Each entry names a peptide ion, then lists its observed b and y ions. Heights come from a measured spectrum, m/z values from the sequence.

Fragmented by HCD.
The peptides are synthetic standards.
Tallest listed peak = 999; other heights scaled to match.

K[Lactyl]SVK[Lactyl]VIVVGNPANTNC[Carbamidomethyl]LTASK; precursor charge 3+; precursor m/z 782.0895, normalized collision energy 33
<pre>
147.113 (int. 293) [y1]
234.145 (int. 289) [y2]
260.160 (int. 86) [y5^2]
288.155 (int. 151) [b2]
294.174 (int. 42) [b4^2]
305.182 (int. 291) [y3]
343.708 (int. 107) [b5^2]
387.224 (int. 512) [b3]
400.250 (int. 228) [b6^2]
406.230 (int. 397) [y4]
449.784 (int. 219) [b7^2]
499.318 (int. 92) [b8^2]
519.314 (int. 128) [y5]
587.340 (int. 484) [b4]
674.320 (int. 31) [y13^2]
686.408 (int. 948) [b5]
799.492 (int. 999) [b6]
898.561 (int. 545) [b7]
997.629 (int. 74) [b8]
1054.651 (int. 52) [b9]
1168.694 (int. 69) [b10]
1347.632 (int. 123) [y13]
</pre>

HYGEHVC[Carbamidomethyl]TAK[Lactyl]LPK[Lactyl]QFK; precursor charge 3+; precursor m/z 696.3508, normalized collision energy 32
<pre>
147.113 (int. 559) [y1]
294.181 (int. 184) [y2]
301.130 (int. 228) [b2]
312.630 (int. 394) [b5^2]
360.208 (int. 71) [y5^2]
362.164 (int. 250) [b6^2]
416.750 (int. 58) [y6^2]
422.240 (int. 103) [y3]
487.194 (int. 220) [b4]
492.703 (int. 14) [b8^2]
516.808 (int. 32) [y7^2]
622.356 (int. 63) [y4]
624.253 (int. 193) [b5]
628.280 (int. 30) [b10^2]
684.822 (int. 148) [b11^2]
719.409 (int. 999) [y5]
723.321 (int. 176) [b6]
800.929 (int. 11) [y12^2]
832.493 (int. 204) [y6]
893.961 (int. 32) [y14^2]
1032.609 (int. 157) [y7]
1103.646 (int. 131) [y8]
1204.694 (int. 79) [y9]
1255.552 (int. 38) [b10]
</pre>

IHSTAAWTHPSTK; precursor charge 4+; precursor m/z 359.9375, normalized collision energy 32
<pre>
147.113 (int. 999) [y1]
220.119 (int. 37) [b4^2]
224.122 (int. 43) [y6^3]
248.160 (int. 50) [y2]
251.150 (int. 117) [b2]
285.156 (int. 121) [y5^2]
335.193 (int. 63) [y3]
335.680 (int. 141) [y6^2]
338.182 (int. 33) [b3]
367.189 (int. 10) [y10^3]
428.719 (int. 383) [y7^2]
432.245 (int. 255) [y4]
439.230 (int. 99) [b4]
464.238 (int. 137) [y8^2]
499.756 (int. 40) [y9^2]
503.249 (int. 78) [b9^2]
510.267 (int. 317) [b5]
569.304 (int. 110) [y5]
581.304 (int. 49) [b6]
670.352 (int. 141) [y6]
856.431 (int. 19) [y7]
</pre>

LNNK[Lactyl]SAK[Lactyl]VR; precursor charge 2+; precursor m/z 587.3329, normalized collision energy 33
<pre>
175.119 (int. 164) [y1]
228.134 (int. 240) [b2]
274.187 (int. 128) [y2]
315.166 (int. 93) [b5^2]
342.177 (int. 69) [b3]
416.748 (int. 50) [y6^2]
473.769 (int. 55) [y7^2]
474.303 (int. 149) [y3]
530.791 (int. 21) [y8^2]
542.293 (int. 46) [b4]
545.341 (int. 318) [y4]
629.325 (int. 3) [b5]
632.373 (int. 999) [y5]
700.362 (int. 3) [b6]
832.489 (int. 333) [y6]
946.532 (int. 555) [y7]
1060.575 (int. 140) [y8]
</pre>

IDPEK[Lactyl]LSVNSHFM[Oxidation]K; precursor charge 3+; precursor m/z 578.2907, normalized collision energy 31
<pre>
147.113 (int. 149) [y1]
229.118 (int. 365) [b2]
289.641 (int. 58) [y4^2]
294.148 (int. 78) [y2]
326.171 (int. 16) [b3]
333.157 (int. 29) [y5^2]
384.711 (int. 3) [b6^2]
390.179 (int. 55) [y6^2]
428.227 (int. 55) [b7^2]
439.713 (int. 14) [y7^2]
441.217 (int. 125) [y3]
483.229 (int. 41) [y8^2]
534.782 (int. 36) [b9^2]
539.771 (int. 107) [y9^2]
578.298 (int. 999) [b10^2]
639.829 (int. 27) [y10^2]
655.330 (int. 39) [b5]
665.308 (int. 89) [y5]
704.350 (int. 55) [y11^2]
720.362 (int. 5) [b12^2]
752.877 (int. 293) [y12^2]
768.414 (int. 2) [b6]
779.350 (int. 114) [y6]
810.390 (int. 42) [y13^2]
855.446 (int. 2) [b7]
878.419 (int. 70) [y7]
965.451 (int. 173) [y8]
1078.535 (int. 39) [y9]
1278.651 (int. 31) [y10]
1407.694 (int. 16) [y11]
</pre>

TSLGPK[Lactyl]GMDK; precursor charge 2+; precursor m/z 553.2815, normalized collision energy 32
<pre>
147.113 (int. 93) [y1]
189.087 (int. 400) [b2]
262.140 (int. 84) [y2]
302.171 (int. 23) [b3]
325.663 (int. 2) [y5^2]
357.195 (int. 1) [b7^2]
359.193 (int. 33) [b4]
374.189 (int. 265) [y6^2]
393.180 (int. 31) [y3]
402.700 (int. 249) [y7^2]
450.202 (int. 225) [y4]
456.245 (int. 7) [b5]
459.242 (int. 230) [y8^2]
480.229 (int. 7) [b9^2]
502.758 (int. 4) [y9^2]
650.318 (int. 67) [y5]
713.383 (int. 3) [b7]
747.371 (int. 460) [y6]
804.392 (int. 999) [y7]
844.423 (int. 1) [b8]
917.476 (int. 301) [y8]
1004.508 (int. 50) [y9]
</pre>

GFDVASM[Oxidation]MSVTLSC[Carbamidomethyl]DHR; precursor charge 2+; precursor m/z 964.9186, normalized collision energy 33
<pre>
175.119 (int. 999) [y1]
205.097 (int. 187) [b2]
312.178 (int. 476) [y2]
320.124 (int. 234) [b3]
</pre>

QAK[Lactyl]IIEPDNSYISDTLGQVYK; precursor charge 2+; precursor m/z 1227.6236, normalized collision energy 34
<pre>
147.113 (int. 96) [y1]
310.176 (int. 153) [y2]
400.219 (int. 999) [b3]
409.245 (int. 95) [y3]
513.303 (int. 235) [b4]
594.325 (int. 180) [y5]
707.409 (int. 80) [y6]
808.456 (int. 187) [y7]
923.483 (int. 119) [y8]
1010.515 (int. 180) [y9]
1699.817 (int. 145) [y15]
</pre>

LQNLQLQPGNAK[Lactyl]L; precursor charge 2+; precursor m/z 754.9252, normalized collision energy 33
<pre>
132.102 (int. 16) [y1]
242.150 (int. 332) [b2]
332.218 (int. 335) [y2]
356.193 (int. 430) [b3]
403.255 (int. 32) [y3]
469.277 (int. 240) [b4]
597.336 (int. 179) [b5]
671.372 (int. 999) [y6]
710.420 (int. 127) [b6]
799.431 (int. 35) [y7]
838.478 (int. 90) [b7]
1177.632 (int. 50) [b11]
</pre>

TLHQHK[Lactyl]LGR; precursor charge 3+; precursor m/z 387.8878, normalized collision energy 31
<pre>
175.119 (int. 247) [y1]
176.603 (int. 18) [b3^2]
215.139 (int. 146) [b2]
232.140 (int. 286) [y2]
273.174 (int. 178) [y4^2]
309.161 (int. 48) [b5^2]
341.703 (int. 113) [y5^2]
345.224 (int. 535) [y3]
352.198 (int. 154) [b3]
405.733 (int. 70) [y6^2]
409.219 (int. 60) [b6^2]
465.761 (int. 53) [b7^2]
474.262 (int. 999) [y7^2]
530.804 (int. 101) [y8^2]
545.341 (int. 443) [y4]
617.315 (int. 53) [b5]
682.399 (int. 404) [y5]
810.458 (int. 170) [y6]
817.432 (int. 10) [b6]
</pre>

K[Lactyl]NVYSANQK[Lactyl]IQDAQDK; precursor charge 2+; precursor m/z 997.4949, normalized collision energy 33
<pre>
147.113 (int. 115) [y1]
262.140 (int. 99) [y2]
315.166 (int. 999) [b2]
414.235 (int. 942) [b3]
461.235 (int. 210) [y4]
573.293 (int. 66) [y9^2]
576.262 (int. 273) [y5]
664.330 (int. 72) [b5]
704.321 (int. 415) [y6]
817.405 (int. 388) [y7]
977.469 (int. 74) [b8]
1017.521 (int. 238) [y8]
1145.580 (int. 65) [y9]
1259.623 (int. 222) [y10]
1330.660 (int. 243) [y11]
1417.692 (int. 430) [y12]
1580.755 (int. 274) [y13]
1679.823 (int. 99) [y14]
</pre>

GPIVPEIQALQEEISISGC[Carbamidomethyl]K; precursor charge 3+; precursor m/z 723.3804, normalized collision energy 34
<pre>
147.113 (int. 292) [y1]
155.081 (int. 423) [b2]
268.166 (int. 101) [b3]
367.234 (int. 423) [b4]
593.329 (int. 396) [b6]
706.413 (int. 999) [b7]
834.472 (int. 231) [b8]
905.509 (int. 192) [b9]
</pre>

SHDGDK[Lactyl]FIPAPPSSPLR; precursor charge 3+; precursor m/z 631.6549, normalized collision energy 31
<pre>
175.119 (int. 339) [y1]
225.098 (int. 22) [b2]
288.203 (int. 45) [y2]
328.690 (int. 83) [y6^2]
340.125 (int. 53) [b3]
356.648 (int. 104) [b6^2]
377.216 (int. 999) [y7^2]
385.256 (int. 14) [y3]
397.147 (int. 7) [b4]
412.735 (int. 7) [y8^2]
430.183 (int. 61) [b7^2]
461.261 (int. 42) [y9^2]
472.288 (int. 8) [y4]
486.725 (int. 16) [b8^2]
512.174 (int. 40) [b5]
517.803 (int. 42) [y10^2]
559.320 (int. 112) [y5]
570.770 (int. 33) [b10^2]
619.296 (int. 24) [b11^2]
656.373 (int. 233) [y6]
691.396 (int. 13) [y12^2]
712.290 (int. 244) [b6]
753.425 (int. 423) [y7]
777.420 (int. 20) [y14^2]
824.462 (int. 73) [y8]
859.358 (int. 530) [b7]
903.463 (int. 9) [y16^2]
921.515 (int. 640) [y9]
972.442 (int. 270) [b8]
1140.532 (int. 85) [b10]
</pre>

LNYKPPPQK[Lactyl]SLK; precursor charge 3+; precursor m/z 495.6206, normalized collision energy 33
<pre>
147.113 (int. 98) [y1]
228.134 (int. 156) [b2]
260.197 (int. 31) [y2]
274.176 (int. 9) [y4^2]
308.676 (int. 27) [b5^2]
347.229 (int. 51) [y3]
357.203 (int. 25) [b6^2]
386.732 (int. 51) [y6^2]
391.198 (int. 18) [b3]
435.258 (int. 254) [y7^2]
483.785 (int. 582) [y8^2]
519.293 (int. 5) [b4]
547.345 (int. 127) [y4]
547.832 (int. 93) [y9^2]
616.345 (int. 44) [b5]
629.364 (int. 7) [y10^2]
675.404 (int. 65) [y5]
686.385 (int. 43) [y11^2]
713.398 (int. 4) [b6]
772.456 (int. 386) [y6]
869.509 (int. 364) [y7]
938.509 (int. 4) [b8]
966.562 (int. 999) [y8]
1094.657 (int. 34) [y9]
1225.658 (int. 5) [b10]
</pre>